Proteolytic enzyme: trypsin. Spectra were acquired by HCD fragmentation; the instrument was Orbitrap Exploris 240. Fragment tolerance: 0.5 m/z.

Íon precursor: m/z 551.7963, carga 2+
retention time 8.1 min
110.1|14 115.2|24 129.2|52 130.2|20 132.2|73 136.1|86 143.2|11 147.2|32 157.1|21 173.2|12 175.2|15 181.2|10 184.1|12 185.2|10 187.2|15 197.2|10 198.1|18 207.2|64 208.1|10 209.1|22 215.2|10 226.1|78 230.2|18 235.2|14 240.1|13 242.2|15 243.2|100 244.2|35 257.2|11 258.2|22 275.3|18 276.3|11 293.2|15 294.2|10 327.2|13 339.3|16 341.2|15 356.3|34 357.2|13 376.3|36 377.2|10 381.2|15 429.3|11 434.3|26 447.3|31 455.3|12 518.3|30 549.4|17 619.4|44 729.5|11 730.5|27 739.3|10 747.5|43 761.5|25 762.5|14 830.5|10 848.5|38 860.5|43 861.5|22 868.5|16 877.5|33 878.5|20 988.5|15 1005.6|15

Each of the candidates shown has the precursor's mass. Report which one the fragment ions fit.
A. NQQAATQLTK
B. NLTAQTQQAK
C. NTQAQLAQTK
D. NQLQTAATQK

It's D: NQLQTAATQK. For the b and y ions, the match counts are 4 for A, 2 for B, 4 for C and 11 for D.

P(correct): 99%
Explained peaks:
* 243.2 = b2+
* 226.1 = b2-NH3+
* 129.2 = y1-H2O+
* 619.4 = y6+
* 747.5 = y7+
* 860.5 = y8+
* 376.3 = y3+
* 356.3 = b3+
* 147.2 = y1+
* 447.3 = y4+
* 518.3 = y5+
* 730.5 = y7-NH3+
* 861.5 = y8+ iso1
* 258.2 = y2-NH3+
* 275.3 = y2+
* 339.3 = b3-NH3+
* 988.5 = y9+
* 257.2 = y2-H2O+
* 429.3 = y4-H2O+
* 729.5 = y7-H2O+
* 215.2 = a2+
* 377.2 = y3+ iso1